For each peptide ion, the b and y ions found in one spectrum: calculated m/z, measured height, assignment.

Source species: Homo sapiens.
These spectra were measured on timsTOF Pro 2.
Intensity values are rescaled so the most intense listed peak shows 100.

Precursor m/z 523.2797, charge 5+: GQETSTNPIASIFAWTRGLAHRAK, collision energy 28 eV
374.251	2	y(3)
505.304	23	y(9) 2+
511.310	15	y(4)
598.344	20	y(10) 2+
633.863	32	y(11) 2+
707.397	100	y(12) 2+
718.300	14	b(7)
752.453	7	y(7)
763.939	23	y(13) 2+
807.455	19	y(14) 2+
842.973	15	y(15) 2+
899.515	26	y(16) 2+

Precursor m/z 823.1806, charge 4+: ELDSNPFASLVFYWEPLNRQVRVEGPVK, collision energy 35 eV
243.134	34	b(2)
358.161	20	b(3)
445.193	69	b(4)
656.289	34	b(6)
810.963	67	y(14) 2+
874.394	45	b(8)
904.002	98	y(15) 2+
985.534	39	y(16) 2+
1059.068	100	y(17) 2+
1108.602	39	y(18) 2+
1244.179	44	y(21) 2+
1253.624	49	b(21) 2+
1317.713	63	y(22) 2+
1366.240	48	y(23) 2+

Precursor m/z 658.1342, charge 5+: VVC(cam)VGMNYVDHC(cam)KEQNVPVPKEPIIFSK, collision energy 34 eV
359.175	74	b(3)
381.213	35	y(3)
494.297	71	y(4)
529.816	88	y(9) 2+
704.434	76	y(6)
833.477	100	y(7)
923.411	55	b(8)
961.572	84	y(8)
1058.625	73	y(9)
1157.693	32	y(10)
1254.746	53	y(11)

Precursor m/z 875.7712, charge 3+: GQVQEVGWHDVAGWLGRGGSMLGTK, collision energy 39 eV
542.257	71	b(5)
568.760	75	b(10) 2+
618.294	66	b(11) 2+
698.347	77	b(7)
750.381	60	y(8)
906.483	44	y(9)
938.466	14	b(17) 2+
966.977	80	b(18) 2+
992.994	83	y(19) 2+
1042.528	100	y(20) 2+
1076.588	72	y(11)
1107.050	67	y(21) 2+
1136.512	48	b(10)
1220.613	40	y(23) 2+

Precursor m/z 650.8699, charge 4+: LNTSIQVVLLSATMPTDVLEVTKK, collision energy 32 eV
228.134	62	b(2)
376.255	40	y(3)
416.214	27	b(4)
475.324	35	y(4)
565.327	100	y(10) 2+
604.366	44	y(5)
630.847	63	y(11) 2+
657.357	44	b(6)
681.371	51	y(12) 2+
716.889	48	y(13) 2+
717.451	42	y(6)
756.425	46	b(7)
760.405	79	y(14) 2+
816.519	35	y(7)
816.948	38	y(15) 2+
855.493	71	b(8)
873.490	33	y(16) 2+
923.024	54	y(17) 2+
931.546	13	y(8)
968.578	23	b(9)
1032.594	27	y(9)
1081.662	12	b(10)
1129.646	66	y(10)
1519.804	18	y(14)

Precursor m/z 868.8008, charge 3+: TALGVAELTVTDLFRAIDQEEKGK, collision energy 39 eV
204.134	7	y(2)
286.176	80	b(3)
343.198	52	b(4)
442.266	55	b(5)
461.272	56	y(4)
513.303	37	b(6)
642.346	22	b(7)
660.849	39	y(11) 2+
717.391	31	y(12) 2+
718.373	45	y(6)
755.430	40	b(8)
774.904	37	y(13) 2+
825.428	38	y(14) 2+
833.400	30	y(7)
856.477	32	b(9)
874.963	46	y(15) 2+
925.486	70	y(16) 2+
946.484	16	y(8)
955.546	36	b(10)
982.028	35	y(17) 2+
1046.550	36	y(18) 2+
1056.594	27	b(11)
1082.068	48	y(19) 2+
1131.602	56	y(20) 2+
1160.113	100	y(21) 2+
1173.622	25	y(10)
1216.655	41	y(22) 2+

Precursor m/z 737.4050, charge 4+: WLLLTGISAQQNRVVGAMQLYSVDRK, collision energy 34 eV
300.171	54	b(2)
303.214	39	y(2)
413.255	100	b(3)
418.241	18	y(3)
440.748	41	y(7) 2+
517.309	6	y(4)
526.339	29	b(4)
604.341	44	y(5)
627.386	18	b(5)
634.327	35	y(11) 2+
683.861	39	y(12) 2+
684.408	20	b(6)
733.395	32	y(13) 2+
767.405	20	y(6)
797.492	34	b(7)
868.994	35	b(16) 2+
880.489	44	y(7)
904.513	38	b(17) 2+
932.497	26	y(16) 2+
996.526	16	y(17) 2+
1008.547	19	y(8)
1032.044	23	y(18) 2+
1075.560	84	y(19) 2+
1132.102	30	y(20) 2+
1139.588	27	y(9)
1160.613	25	y(21) 2+
1211.137	26	y(22) 2+
1211.678	23	b(11)
1267.646	22	y(11)
1267.679	18	y(23) 2+

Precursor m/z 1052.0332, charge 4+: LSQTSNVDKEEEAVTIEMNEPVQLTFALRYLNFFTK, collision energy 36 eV
517.262	24	b(5)
616.294	27	b(11) 2+
636.859	30	y(10) 2+
656.340	5	y(5)
680.815	58	b(12) 2+
716.334	26	b(13) 2+
730.373	14	b(7)
765.868	25	b(14) 2+
816.392	60	b(15) 2+
817.459	28	y(13) 2+
872.934	48	b(16) 2+
931.022	24	y(15) 2+
937.455	100	b(17) 2+
973.495	25	b(9)
979.549	50	y(16) 2+
1002.975	32	b(18) 2+
1044.070	61	y(17) 2+
1059.997	32	b(19) 2+
1101.091	27	y(18) 2+
1124.518	18	b(20) 2+
1166.612	44	y(19) 2+
1231.133	74	y(20) 2+
1287.675	26	y(21) 2+
1338.199	36	y(22) 2+
1360.623	25	b(12)
1387.733	16	y(23) 2+
1431.660	17	b(13)
1530.728	32	b(14)

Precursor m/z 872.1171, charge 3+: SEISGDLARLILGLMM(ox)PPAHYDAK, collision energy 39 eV
217.082	100	b(2)
218.150	59	y(2)
330.166	73	b(3)
401.198	77	y(7) 2+
417.198	41	b(4)
449.725	15	y(8) 2+
465.238	75	b(9) 2+
496.240	85	y(4)
521.780	84	b(10) 2+
523.242	75	y(9) 2+
578.322	56	b(11) 2+
588.762	60	y(10) 2+
589.246	71	b(6)
633.299	45	y(5)
634.864	76	b(12) 2+
645.305	69	y(11) 2+
663.375	76	b(13) 2+
673.815	58	y(12) 2+
704.336	78	y(6)
719.917	67	b(14) 2+
785.437	74	b(15) 2+
801.389	59	y(7)
843.441	46	y(15) 2+
858.955	30	b(16) 2+
898.442	57	y(8)
929.469	33	b(9)
991.526	75	b(19) 2+
1042.553	30	b(10)
1045.477	32	y(9)
1060.056	48	b(20) 2+
1071.066	56	y(19) 2+
1143.093	82	y(21) 2+
1155.637	63	b(11)
1176.518	54	y(10)
1199.101	13	b(22) 2+
1199.635	61	y(22) 2+
1234.619	15	b(23) 2+
1268.721	38	b(12)
1325.742	53	b(13)
1346.623	69	y(12)
1438.826	36	b(14)
1569.867	53	b(15)

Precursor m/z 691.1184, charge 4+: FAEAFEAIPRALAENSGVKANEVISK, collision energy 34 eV
347.229	30	y(3)
348.155	42	b(3)
419.193	68	b(4)
446.297	65	y(4)
494.295	100	y(9) 2+
566.322	43	y(11) 2+
687.865	80	y(13) 2+
760.420	38	y(7)
879.425	52	b(8)
888.515	68	y(8)
942.021	45	y(18) 2+
1034.081	41	y(20) 2+
1044.605	41	y(10)
1098.603	58	y(21) 2+
1203.616	13	b(11)